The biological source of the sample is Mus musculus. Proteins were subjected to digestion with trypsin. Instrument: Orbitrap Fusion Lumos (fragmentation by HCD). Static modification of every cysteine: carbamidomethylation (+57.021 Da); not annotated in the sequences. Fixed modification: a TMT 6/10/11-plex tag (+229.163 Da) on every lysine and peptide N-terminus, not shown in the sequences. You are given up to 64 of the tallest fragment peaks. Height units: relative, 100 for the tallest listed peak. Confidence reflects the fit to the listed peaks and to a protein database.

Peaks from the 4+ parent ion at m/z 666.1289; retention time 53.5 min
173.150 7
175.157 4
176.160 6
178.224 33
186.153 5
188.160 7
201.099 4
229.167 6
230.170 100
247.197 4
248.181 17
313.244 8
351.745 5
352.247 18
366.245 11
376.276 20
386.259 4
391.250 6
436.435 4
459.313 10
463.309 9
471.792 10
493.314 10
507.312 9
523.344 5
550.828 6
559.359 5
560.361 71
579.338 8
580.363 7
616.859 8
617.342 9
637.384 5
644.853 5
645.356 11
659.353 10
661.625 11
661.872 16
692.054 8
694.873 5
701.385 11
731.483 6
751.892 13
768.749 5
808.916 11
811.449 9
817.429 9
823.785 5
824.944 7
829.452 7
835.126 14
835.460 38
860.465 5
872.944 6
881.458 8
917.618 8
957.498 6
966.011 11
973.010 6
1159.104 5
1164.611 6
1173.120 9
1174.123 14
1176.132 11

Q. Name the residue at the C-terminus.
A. That is lysine (K).

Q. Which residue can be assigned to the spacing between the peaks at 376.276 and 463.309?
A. The separation is 87.033, consistent with serine (S) at residue mass 87.032.

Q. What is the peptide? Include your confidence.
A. GSKPNASGCANNQKPSK
Chance of being right: 0.99
Not ruled out: none

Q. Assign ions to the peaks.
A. 376.276 -> y1 | 463.309 -> y2 | 560.361 -> y3 | 917.618 -> y4 | 459.313 -> y4(2+) | 523.344 -> y5(2+) | 580.363 -> y6(2+) | 637.384 -> y7(2+) | 824.944 -> y11(2+) | 860.465 -> y12(2+) | 966.011 -> y14(2+) | 731.483 -> b3 | 366.245 -> b3(2+) | 471.792 -> b5(2+) | 507.312 -> b6(2+) | 550.828 -> b7(2+) | 579.338 -> b8(2+) | 659.353 -> b9(2+) | 694.873 -> b10(2+) | 751.892 -> b11(2+) | 808.916 -> b12(2+) | 872.944 -> b13(2+) | 701.385 -> b14(3+) | 957.498 -> y14-NH3(2+) | 661.625 -> prec-H2O(4+) | 661.872 -> prec-NH3(4+) | 230.170 -> tag ion